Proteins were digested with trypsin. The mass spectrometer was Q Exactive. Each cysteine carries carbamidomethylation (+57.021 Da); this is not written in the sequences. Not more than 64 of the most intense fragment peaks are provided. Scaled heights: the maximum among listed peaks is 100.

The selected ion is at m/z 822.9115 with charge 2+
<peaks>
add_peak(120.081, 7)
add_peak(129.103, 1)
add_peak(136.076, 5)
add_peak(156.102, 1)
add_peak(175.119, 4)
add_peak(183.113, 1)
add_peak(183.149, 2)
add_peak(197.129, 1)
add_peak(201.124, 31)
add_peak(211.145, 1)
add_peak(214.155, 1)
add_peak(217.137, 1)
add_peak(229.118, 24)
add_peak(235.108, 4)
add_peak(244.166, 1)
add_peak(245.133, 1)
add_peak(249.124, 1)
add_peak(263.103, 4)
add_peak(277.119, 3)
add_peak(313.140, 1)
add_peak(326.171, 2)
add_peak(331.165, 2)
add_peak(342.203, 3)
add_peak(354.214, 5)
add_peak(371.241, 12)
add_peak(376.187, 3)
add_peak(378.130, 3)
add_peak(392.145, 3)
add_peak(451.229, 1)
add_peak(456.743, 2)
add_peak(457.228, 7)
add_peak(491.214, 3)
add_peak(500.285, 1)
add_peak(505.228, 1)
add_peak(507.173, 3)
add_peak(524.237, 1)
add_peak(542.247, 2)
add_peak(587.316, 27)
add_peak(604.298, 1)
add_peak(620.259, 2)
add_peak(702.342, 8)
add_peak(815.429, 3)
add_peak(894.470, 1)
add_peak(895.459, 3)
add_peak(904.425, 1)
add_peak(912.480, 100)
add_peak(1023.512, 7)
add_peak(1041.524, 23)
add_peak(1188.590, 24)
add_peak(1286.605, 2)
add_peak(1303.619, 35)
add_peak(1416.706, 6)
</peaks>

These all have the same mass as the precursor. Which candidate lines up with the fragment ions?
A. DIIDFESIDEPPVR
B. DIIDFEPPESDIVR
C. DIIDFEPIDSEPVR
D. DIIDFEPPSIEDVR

Answer: C, DIIDFEPIDSEPVR. b and y ions that find a matching peak: 12 for A, 12 for B, 16 for C and 12 for D.

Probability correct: 0.99
Peak annotations: 912.480 (y_8), 1303.619 (y_11), 201.124 (a_2), 587.316 (y_5), 229.118 (b_2), 1188.590 (y_10), 1041.524 (y_9), 371.241 (y_3), 702.342 (y_6), 120.081 (immonium F), 1023.512 (y_9-H2O), 457.228 (b_4), 1416.706 (y_12), 354.214 (y_3-NH3), 235.108 (internal DF-CO), 175.119 (y_1), 263.103 (internal DF), 392.145 (internal DFE), 342.203 (b_3), 895.459 (y_8-NH3), 815.429 (y_7), 277.119 (internal FE), 376.187 (internal IDF), 183.149 (internal PI-CO), 542.247 (internal PIDSE), 456.743 (y_8++), 326.171 (internal PID), 197.129 (internal PV), 211.145 (internal PI), 505.228 (internal IDFE), 894.470 (y_8-H2O), 604.298 (b_5), 500.285 (y_4), 249.124 (internal FE-CO)